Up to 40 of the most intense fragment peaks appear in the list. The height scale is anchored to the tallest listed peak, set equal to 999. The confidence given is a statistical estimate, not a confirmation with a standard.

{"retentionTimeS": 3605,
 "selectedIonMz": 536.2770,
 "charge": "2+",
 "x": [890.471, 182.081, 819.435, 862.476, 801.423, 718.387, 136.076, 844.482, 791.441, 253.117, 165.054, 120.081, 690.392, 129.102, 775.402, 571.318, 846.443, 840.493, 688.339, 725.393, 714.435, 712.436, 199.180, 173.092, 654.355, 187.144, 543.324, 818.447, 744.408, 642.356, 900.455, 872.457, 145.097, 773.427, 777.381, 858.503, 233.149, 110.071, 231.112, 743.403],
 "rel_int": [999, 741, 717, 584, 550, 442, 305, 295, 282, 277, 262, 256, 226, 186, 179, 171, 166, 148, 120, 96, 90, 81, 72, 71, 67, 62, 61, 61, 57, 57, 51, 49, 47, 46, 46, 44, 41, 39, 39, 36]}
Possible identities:
1. LDRSVFTAY: almost certain, 99%
PTMs: none; Monoisotopic mass: 1070.5397 Da; Mass error: -0.2 ppm; Bonds covered: 4 of 8
Peak labels:
mz,ion
120.081,Imm-F
136.076,Imm-Y
145.097,int(TA-CO)
173.092,int(TA)
182.081,y1
253.117,y2
543.324,a5
571.318,b5
690.392,a6
718.387,b6
791.441,a7
801.423,b7-H2O
819.435,b7
862.476,a8
872.457,b8-H2O
890.471,b8

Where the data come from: Digestion: none; peptides measured without protease treatment. For these measurements the instrument was Orbitrap Fusion Lumos.